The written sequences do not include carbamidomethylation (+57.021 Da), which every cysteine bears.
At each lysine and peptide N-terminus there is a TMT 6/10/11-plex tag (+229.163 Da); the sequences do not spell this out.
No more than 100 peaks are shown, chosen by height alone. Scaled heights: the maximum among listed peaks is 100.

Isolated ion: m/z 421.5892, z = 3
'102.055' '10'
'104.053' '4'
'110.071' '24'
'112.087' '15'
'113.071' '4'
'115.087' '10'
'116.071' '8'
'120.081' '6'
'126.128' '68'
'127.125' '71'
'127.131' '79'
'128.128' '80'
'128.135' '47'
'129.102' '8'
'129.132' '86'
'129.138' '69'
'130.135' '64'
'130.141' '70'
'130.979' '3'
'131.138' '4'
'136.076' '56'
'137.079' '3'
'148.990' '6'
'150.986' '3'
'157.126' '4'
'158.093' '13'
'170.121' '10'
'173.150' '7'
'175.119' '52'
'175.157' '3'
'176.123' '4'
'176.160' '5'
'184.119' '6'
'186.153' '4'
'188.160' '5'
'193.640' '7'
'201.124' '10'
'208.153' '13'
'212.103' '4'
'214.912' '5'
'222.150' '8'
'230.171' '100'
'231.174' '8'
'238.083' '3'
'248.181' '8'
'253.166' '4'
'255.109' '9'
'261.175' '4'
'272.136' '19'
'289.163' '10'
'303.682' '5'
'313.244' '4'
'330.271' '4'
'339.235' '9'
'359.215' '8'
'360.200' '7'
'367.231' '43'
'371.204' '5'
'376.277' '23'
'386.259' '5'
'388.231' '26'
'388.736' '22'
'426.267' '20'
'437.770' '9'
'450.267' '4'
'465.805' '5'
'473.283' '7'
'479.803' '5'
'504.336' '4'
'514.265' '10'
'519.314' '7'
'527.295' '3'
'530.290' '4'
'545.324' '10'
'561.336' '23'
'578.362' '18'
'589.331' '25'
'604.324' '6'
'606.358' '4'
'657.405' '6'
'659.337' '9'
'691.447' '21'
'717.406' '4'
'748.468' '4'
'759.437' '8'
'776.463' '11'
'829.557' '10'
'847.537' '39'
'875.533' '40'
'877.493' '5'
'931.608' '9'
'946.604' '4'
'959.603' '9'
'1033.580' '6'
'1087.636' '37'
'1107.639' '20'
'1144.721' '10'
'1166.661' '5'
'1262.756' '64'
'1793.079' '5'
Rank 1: RGYIGVVNR
Probability correct: 0.99
Modified residues: only the fixed ones
Molecular formula: C53[13C]4H96N17[15N]O14
Bonds covered: 7 of 8
Precursor neutral mass: 1261.746 Da
Order not fixed by the main ion series: I4-G5
Labelled peaks: 112.087: immonium R-NH3, 126.128: reporter, 127.125: reporter, 127.131: reporter, 128.128: reporter, 128.135: reporter, 129.132: reporter, 129.138: reporter, 130.135: reporter, 130.141: reporter, 131.138: reporter, 136.076: immonium Y, 137.079: immonium Y iso1, 158.093: y1-NH3, 175.119: y1, 176.123: y1 iso1, 193.640: b1++, 222.150: b2++, 230.171: intact tag, 231.174: intact tag iso1, 272.136: y2-NH3, 289.163: y2, 303.682: b3++, 371.204: y3-NH3, 388.231: y3, 426.267: b2-NH3, 527.295: y5-NH3, 578.362: a3, 589.331: b3-NH3, 606.358: b3, 657.405: y6, 748.468: a5, 759.437: b5-NH3, 776.463: b5, 847.537: a6, 875.533: b6, 877.493: y8, 1262.756: precursor

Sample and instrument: The biological source of the sample is Homo sapiens. Sample details: strain: iPSC line with NKX2-1 GFP and SFTPC tdTomato reporters; material: iPSC-derived alveolar epithelial type 2 cells; genotype: doxycycline-inducible KRAS G12D in AAVS1; extract: whole proteome; tmt mix: doxycycline vs vehicle. The digest was prepared with trypsin. MS/MS acquired on Q Exactive HF-X. Peaks come from MaxQuant's processed lists, in which most multiply charged fragments are given as 1+.